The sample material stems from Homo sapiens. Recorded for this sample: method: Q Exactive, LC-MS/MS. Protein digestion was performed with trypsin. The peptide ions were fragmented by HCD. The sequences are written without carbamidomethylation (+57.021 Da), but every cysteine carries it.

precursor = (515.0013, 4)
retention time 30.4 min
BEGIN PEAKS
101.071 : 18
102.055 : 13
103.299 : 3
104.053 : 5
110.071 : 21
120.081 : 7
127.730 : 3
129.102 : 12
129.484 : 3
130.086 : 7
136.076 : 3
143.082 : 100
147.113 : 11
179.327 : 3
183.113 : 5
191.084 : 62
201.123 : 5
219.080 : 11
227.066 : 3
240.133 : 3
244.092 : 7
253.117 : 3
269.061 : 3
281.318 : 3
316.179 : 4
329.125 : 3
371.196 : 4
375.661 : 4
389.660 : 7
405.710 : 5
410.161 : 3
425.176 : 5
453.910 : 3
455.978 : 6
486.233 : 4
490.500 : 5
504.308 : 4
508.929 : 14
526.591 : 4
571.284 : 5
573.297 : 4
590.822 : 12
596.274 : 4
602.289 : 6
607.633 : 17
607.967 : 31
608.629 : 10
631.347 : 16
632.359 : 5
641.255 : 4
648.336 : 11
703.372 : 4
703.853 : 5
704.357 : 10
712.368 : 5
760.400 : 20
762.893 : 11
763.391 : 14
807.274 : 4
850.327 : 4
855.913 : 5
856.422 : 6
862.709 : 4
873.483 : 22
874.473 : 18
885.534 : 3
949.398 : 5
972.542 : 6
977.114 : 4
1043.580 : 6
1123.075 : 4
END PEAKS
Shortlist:
- SMQDATQDHAVLEAERQK	0.99
Modifications: none
Molecular formula: C83H137N27O32S
Backbone bonds with an ion: 12 of 17
Protein match: Cingulin (CGN, Q9P2M7)
Location: 532-549
Neutral mass: 2055.976 Da
Identified fragments: 101.071 is imm Q | 102.055 is imm E | 104.053 is imm M | 110.071 is imm H | 129.102 is y(1)-H2O | 130.086 is y(1)-NH3 | 147.113 is y(1) | 191.084 is a(2) | 219.080 is b(2) | 316.179 is y(5)²⁺ | 329.125 is b(3)-H2O | 486.233 is internal-EAER | 508.929 is y(13)³⁺ | 590.822 is y(10)²⁺ | 631.347 is y(5) | 648.336 is y(11)²⁺ | 703.372 is y(12)-H2O²⁺ | 703.853 is y(12)-NH3²⁺ | 712.368 is y(12)²⁺ | 760.400 is y(6) | 762.893 is y(13)²⁺ | 763.391 is y(13)²⁺ iso1 | 855.913 is y(15)²⁺ | 856.422 is y(15)²⁺ iso1 | 873.483 is y(7) | 972.542 is y(8) | 1043.580 is y(9)